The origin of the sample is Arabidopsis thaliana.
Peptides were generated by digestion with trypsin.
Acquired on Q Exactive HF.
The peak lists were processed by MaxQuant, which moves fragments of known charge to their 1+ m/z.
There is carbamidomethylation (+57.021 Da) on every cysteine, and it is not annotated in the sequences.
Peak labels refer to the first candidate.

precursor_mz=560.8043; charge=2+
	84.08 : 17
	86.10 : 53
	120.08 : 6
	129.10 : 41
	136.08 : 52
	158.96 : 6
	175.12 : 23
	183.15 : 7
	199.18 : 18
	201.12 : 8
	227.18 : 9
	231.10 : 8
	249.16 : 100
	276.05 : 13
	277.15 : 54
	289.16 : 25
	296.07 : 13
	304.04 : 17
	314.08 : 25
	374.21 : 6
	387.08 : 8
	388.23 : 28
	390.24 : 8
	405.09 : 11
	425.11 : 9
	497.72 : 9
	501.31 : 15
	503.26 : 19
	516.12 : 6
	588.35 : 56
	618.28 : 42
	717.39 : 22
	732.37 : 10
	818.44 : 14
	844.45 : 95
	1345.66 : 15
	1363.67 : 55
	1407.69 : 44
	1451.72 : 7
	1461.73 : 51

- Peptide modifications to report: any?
  No modifications to list.

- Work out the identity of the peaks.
  175.12: y1
374.21: y3
503.26: y4
618.28: y5
844.45: y7
277.15: b2
390.24: b3
249.16: a2
199.18: internal II-CO
227.18: internal II
86.10: imm(L/I)
136.08: imm(Y)

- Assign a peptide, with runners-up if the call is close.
  1. YIIIDEAQR 99%

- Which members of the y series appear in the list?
  y1, y3, y4, y5 and y7.

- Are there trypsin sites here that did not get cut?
  Missed cleavages: none.

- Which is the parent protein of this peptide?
  ATP-dependent helicase BRM (BRM, Q6EVK6), residues 1105 to 1113; it is shared, with other genes numbering 3.

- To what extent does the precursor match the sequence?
  m/z (calc) = 560.8035; error = +1.4 ppm.